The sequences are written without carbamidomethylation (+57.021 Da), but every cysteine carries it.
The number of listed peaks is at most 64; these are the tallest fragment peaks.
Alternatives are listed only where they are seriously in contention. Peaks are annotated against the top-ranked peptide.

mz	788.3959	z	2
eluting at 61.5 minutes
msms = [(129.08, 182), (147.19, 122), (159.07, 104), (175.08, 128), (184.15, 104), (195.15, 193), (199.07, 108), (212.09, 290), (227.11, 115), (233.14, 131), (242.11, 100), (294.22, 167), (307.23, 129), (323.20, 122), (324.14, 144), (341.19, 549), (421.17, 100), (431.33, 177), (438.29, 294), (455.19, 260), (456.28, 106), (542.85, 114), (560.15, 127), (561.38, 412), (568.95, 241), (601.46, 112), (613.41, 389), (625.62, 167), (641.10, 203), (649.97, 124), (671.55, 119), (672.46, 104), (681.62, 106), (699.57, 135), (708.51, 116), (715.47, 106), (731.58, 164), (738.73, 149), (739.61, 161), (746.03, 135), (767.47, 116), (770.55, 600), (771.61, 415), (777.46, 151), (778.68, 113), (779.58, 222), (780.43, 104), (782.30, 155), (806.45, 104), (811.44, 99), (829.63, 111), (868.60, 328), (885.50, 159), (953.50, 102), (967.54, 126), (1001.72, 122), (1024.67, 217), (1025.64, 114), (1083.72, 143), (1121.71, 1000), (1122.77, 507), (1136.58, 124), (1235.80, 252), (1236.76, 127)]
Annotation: 147.19 y1, 294.22 y2, 767.47 y6, 868.60 y7, 967.54 y8, 1024.67 y9, 1121.71 y10, 561.38 y10(2+), 1235.80 y11, 731.58 y13(2+), 212.09 b2, 341.19 b3, 455.19 b4, 708.51 b7, 129.08 y1-H2O, 195.15 b2-NH3, 323.20 b3-H2O, 324.14 b3-NH3, 438.29 b4-NH3, 184.15 a2, 779.58 parent-H2O(2+), 456.28 b4 isotope, 1025.64 y9 isotope, 1122.77 y10 isotope, 1236.76 y11 isotope
Possible peptides: {"NPENPGVTCSIIFK": "99%"}
Formula: C69H110N18O22S
Precursor mass error: +0.6 ppm
Share of listed intensity explained: 51%
Taxon: Toxoplasma gondii
Precursor neutral mass: 1574.777 Da

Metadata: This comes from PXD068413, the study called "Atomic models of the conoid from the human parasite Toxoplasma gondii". Species of origin: Toxoplasma gondii. enzyme=trypsin. Which instrument? Orbitrap Eclipse. The fragment scans are low resolution (about ±0.5 m/z).